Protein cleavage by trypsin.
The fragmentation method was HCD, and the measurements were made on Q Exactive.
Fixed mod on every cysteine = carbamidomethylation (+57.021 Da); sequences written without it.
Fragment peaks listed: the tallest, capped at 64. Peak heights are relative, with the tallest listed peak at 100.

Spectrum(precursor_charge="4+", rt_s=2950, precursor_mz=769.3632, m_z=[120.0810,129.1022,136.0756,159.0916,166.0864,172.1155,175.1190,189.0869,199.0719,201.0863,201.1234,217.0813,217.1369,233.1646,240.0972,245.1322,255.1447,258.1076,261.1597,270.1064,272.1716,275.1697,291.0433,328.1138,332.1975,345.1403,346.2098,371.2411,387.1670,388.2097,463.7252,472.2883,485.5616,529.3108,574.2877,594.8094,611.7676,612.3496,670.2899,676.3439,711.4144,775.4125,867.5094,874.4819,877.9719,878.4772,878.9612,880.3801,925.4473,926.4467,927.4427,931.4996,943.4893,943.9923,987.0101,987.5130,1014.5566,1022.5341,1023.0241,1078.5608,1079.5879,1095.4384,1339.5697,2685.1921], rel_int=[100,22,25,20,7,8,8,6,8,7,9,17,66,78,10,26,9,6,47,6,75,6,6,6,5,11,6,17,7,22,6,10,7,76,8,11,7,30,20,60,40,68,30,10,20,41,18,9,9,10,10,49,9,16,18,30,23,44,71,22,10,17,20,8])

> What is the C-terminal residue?
Arginine (R)

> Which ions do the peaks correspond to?
175.1190 [y1 +R], 272.1716 [y2 +P], 371.2411 [y3 +V], 472.2883 [y4 +T], 529.3108 [y5 +G], 676.3439 [y6 +M(ox)], 775.4125 [y7 +V], 388.2097 [y7²⁺], 874.4819 [y8 +V], 931.4996 [y9 +G], 1078.5608 [y10 +F], 245.1322 [b2 +ML], 574.2877 [b5 +SEL], 1339.5697 [b11], 670.2899 [b11²⁺], 255.1447 [y2-NH3], 612.3496 [y6-CH4SO], 711.4144 [y7-CH4SO], 867.5094 [y9-CH4SO], 594.8094 [y11-H2O²⁺], 217.1369 [a2], 189.0869 [int. SE-CO], 199.0719 [int. SE-H2O], 201.0863 [int. AE], 201.1234 [int. LS], 217.0813 [int. SE], 240.0972 [int. EQ-H2O], 258.1076 [int. EQ], 345.1403 [int. SEQ], 120.0810 [F immonium], 136.0756 [Y immonium]

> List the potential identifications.
1. MLSELKDEYDDLAESEQFGVVM(ox)GTVPR (confidence 99%)

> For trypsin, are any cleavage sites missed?
Missed cleavages: 1; C-terminal to K6.

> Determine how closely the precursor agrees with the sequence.
m/z calculated: 769.3638. Resulting error: -0.8 ppm.